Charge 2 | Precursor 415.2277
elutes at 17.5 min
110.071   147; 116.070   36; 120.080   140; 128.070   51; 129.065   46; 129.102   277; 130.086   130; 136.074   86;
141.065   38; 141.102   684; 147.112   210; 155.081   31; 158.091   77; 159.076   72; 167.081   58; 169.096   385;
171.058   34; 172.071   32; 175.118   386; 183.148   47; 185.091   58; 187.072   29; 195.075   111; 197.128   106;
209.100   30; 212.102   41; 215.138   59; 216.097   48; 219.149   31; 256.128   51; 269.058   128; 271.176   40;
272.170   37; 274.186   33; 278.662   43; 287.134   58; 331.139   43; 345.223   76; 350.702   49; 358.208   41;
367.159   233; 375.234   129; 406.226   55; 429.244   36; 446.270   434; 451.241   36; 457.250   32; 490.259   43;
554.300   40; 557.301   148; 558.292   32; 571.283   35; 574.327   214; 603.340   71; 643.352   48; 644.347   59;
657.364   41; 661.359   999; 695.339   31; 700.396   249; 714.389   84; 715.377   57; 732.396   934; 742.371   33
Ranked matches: {"PASQASLR": 0.99}
Monoisotopic mass: 828.4454 Da
Precursor mass error: -5.4 ppm
Share of listed intensity explained: 65%
Bonds covered: 6 of 7
Protein: Nuclear mitotic apparatus protein 1 (NUMA1, Q14980)
Residues: 1842-1849
Observed mass: 828.441 Da
Peak annotations:
110.071   147 [unknown]; 116.070   36 [unknown]; 120.080   140 [unknown]; 128.070   51 [unknown]; 129.065   46 [unknown]; 129.102   277 [unknown]; 130.086   130 [unknown]; 136.074   86 [unknown];
141.065   38 [internal AS-H2O]; 141.102   684 [a2]; 147.112   210 [unknown]; 155.081   31 [unknown]; 158.091   77 [y1-NH3]; 159.076   72 [internal AS]; 167.081   58 [unknown]; 169.096   385 [b2];
171.058   34 [unknown]; 172.071   32 [unknown]; 175.118   386 [y1]; 183.148   47 [unknown]; 185.091   58 [unknown]; 187.072   29 [unknown]; 195.075   111 [unknown]; 197.128   106 [unknown];
209.100   30 [unknown]; 212.102   41 [unknown]; 215.138   59 [unknown]; 216.097   48 [internal SQ]; 219.149   31 [unknown]; 256.128   51 [b3]; 269.058   128 [unknown]; 271.176   40 [y2-NH3];
272.170   37 [unknown]; 274.186   33 [unknown]; 278.662   43 [y5-H2O++]; 287.134   58 [internal ASQ]; 331.139   43 [unknown]; 345.223   76 [unknown]; 350.702   49 [unknown]; 358.208   41 [y3-NH3];
367.159   233 [b4-NH3]; 375.234   129 [y3]; 406.226   55 [precursor-H2O++]; 429.244   36 [y4-NH3]; 446.270   434 [y4]; 451.241   36 [unknown]; 457.250   32 [unknown]; 490.259   43 [unknown];
554.300   40 [unknown]; 557.301   148 [y5-NH3]; 558.292   32 [unknown]; 571.283   35 [unknown]; 574.327   214 [y5]; 603.340   71 [unknown]; 643.352   48 [y6-H2O]; 644.347   59 [unknown];
657.364   41 [unknown]; 661.359   999 [y6]; 695.339   31 [unknown]; 700.396   249 [unknown]; 714.389   84 [y7-H2O]; 715.377   57 [y7-NH3]; 732.396   934 [y7]; 742.371   33 [unknown]

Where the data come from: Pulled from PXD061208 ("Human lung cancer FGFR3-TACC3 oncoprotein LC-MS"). Material from Homo sapiens was analysed. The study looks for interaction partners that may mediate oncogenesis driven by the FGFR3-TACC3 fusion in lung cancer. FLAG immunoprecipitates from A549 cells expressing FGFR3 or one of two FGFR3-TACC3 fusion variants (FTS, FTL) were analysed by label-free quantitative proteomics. Enzyme used for proteolysis: trypsin. The measurements used Orbitrap Exploris 480 as the mass spectrometer and HCD for fragmentation.